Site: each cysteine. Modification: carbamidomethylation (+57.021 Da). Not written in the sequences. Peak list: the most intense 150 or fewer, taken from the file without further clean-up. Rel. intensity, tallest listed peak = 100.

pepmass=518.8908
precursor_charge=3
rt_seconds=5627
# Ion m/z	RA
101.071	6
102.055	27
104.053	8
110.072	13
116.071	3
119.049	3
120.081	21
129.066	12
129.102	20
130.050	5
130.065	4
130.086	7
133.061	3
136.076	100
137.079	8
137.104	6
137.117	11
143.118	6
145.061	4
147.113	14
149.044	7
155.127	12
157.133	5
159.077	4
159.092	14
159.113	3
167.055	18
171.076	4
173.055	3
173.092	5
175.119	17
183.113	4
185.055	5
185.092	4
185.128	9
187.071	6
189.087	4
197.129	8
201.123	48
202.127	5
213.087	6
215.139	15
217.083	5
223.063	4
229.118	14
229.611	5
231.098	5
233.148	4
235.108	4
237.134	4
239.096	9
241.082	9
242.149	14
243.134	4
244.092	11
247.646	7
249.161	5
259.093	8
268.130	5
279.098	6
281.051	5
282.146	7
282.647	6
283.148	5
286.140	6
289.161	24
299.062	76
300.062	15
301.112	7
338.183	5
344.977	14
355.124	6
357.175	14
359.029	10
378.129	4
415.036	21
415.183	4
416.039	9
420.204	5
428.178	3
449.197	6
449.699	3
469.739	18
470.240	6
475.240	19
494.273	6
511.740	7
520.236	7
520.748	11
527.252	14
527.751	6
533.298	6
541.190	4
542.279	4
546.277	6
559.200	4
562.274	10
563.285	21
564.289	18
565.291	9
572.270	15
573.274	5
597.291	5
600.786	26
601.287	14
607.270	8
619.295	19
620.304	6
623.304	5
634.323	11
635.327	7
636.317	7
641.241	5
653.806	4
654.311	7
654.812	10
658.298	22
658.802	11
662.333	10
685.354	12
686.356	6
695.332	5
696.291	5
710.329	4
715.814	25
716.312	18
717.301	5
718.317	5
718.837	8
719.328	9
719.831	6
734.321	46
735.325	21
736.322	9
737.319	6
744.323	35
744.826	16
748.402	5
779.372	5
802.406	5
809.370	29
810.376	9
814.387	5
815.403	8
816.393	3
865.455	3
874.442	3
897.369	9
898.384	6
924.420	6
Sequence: EENEGVYN[+0.9840]GSWGGR
Chance of being right: 99%
Elemental formula: C65H91N19O26
Precursor error: +7.9 ppm
Bonds covered: 9 of 13
Protein match: Alpha-aminoadipic semialdehyde dehydrogenase (ALDH7A1, P49419)
Residues: 49-62
Neutral mass: 1553.651 Da
Order not fixed by the main ion series: N3-G5
Marked peaks: 175.119 -> y1, 289.161 -> y3, 475.240 -> y4, 562.274 -> y5, 619.295 -> y6, 734.321 -> y7, 449.197 -> y8(2+), 259.093 -> b2, 559.200 -> b5, 229.611 -> y4-17(2+), 717.301 -> y7-17, 241.082 -> b2-18, 355.124 -> b3-18, 541.190 -> b5-18, 641.241 -> b6-17, 102.055 -> a1, 231.098 -> a2, 268.130 -> int EGV-18, 286.140 -> int EGV, 136.076 -> imm(Y), 159.092 -> imm(W), 137.079 -> imm(Y) M+1, 449.699 -> y8(2+) M+1, 620.304 -> y6 M+1, 735.325 -> y7 M+1, 736.322 -> y7 M+2, 737.319 -> y7 M+3

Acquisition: Sample species: Homo sapiens. Recorded for this sample: material: prostate tissue, FFPE radical prostatectomy; extract: whole cell protein extract, FASP digest; method: super-SILAC spike-in, SAX fractionation, Q Exactive. Proteins were proteolysed with trypsin. The experiment used HCD for fragmentation.